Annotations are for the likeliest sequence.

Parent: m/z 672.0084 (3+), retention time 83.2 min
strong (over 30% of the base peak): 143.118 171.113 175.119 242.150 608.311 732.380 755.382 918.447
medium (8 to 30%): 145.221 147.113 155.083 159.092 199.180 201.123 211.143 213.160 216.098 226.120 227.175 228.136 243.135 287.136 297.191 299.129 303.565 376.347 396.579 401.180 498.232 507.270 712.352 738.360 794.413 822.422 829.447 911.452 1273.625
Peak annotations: 143.12 [a2], 159.09 [imm(W)], 171.11 [b2], 175.12 [y1], 216.10 [internal TN], 228.14 [internal NL], 242.15 [b3], 287.14 [internal TNA], 401.18 [internal VDW], 507.27 [y4], 608.31 [y5], 738.36 [y6-NH3], 755.38 [y6], 794.41 [b8-H2O], 918.45 [y7], 1273.63 [y11]
Peptide candidates:
- GIAVDWVAGNLYFTNAFR (fairly high)
Calculated monoisotopic mass: 2013.0108 Da | Error: -3.7 ppm | Matched intensity: 59% | Bond coverage: 8 of 17 | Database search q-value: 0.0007 | Protein match: Low-density lipoprotein receptor-related protein 2 (LRP2, F1N6H1) | Protein positions: 2145-2162 | Protein's organism: Bos taurus | Precursor neutral mass: 2013.003 Da

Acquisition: The sample is from Bos taurus. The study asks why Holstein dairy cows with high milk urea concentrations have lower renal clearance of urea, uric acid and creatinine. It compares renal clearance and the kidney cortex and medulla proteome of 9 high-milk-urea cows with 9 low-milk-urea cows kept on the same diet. Digested with trypsin. The peptides were measured on Q Exactive HF.